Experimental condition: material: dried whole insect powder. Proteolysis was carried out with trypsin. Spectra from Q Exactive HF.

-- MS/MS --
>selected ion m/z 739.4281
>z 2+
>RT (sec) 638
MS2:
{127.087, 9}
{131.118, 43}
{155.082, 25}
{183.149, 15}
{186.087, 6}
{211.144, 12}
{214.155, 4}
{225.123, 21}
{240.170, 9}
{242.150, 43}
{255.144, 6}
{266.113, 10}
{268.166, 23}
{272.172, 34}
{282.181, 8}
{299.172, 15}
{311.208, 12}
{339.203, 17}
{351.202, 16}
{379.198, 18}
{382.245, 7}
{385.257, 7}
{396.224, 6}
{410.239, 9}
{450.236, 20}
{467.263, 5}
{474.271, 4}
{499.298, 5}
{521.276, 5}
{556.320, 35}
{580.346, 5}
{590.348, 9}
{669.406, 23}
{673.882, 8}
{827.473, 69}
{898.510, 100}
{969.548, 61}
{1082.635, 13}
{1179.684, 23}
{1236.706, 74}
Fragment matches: 127.087 [int(GP-CO)] | 155.082 [int(GP)] | 183.149 [int(PL-CO)] | 186.087 [int(QG)] | 211.144 [int(PL)] | 214.155 [a2] | 225.123 [b2-NH3] | 242.150 [b2] | 255.144 [y2-NH3] | 268.166 [int(GPL)] | 272.172 [y2] | 282.181 [int(PLA)] | 299.172 [b3] | 339.203 [int(GPLA)] | 379.198 [b4-NH3] | 385.257 [y3] | 396.224 [b4] | 499.298 [y4] | 556.320 [y5] | 580.346 [b6] | 590.348 [y12²⁺] | 669.406 [y6] | 673.882 [y14-H2O²⁺] | 827.473 [y8] | 898.510 [y9] | 969.548 [y10] | 1082.635 [y11] | 1179.684 [y12] | 1236.706 [y13]
First choice: LQGPLAASAIGNIPR (prob. 0.99)
Mods: none
Monoisotopic mass: 1476.8413 Da
Explained intensity: 83%
Bonds covered: 11 of 14
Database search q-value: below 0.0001
Protein match: Vitellogenin B (A0A4Y5R7W2)
Protein positions: 63-77
Measured neutral mass: 1476.842 Da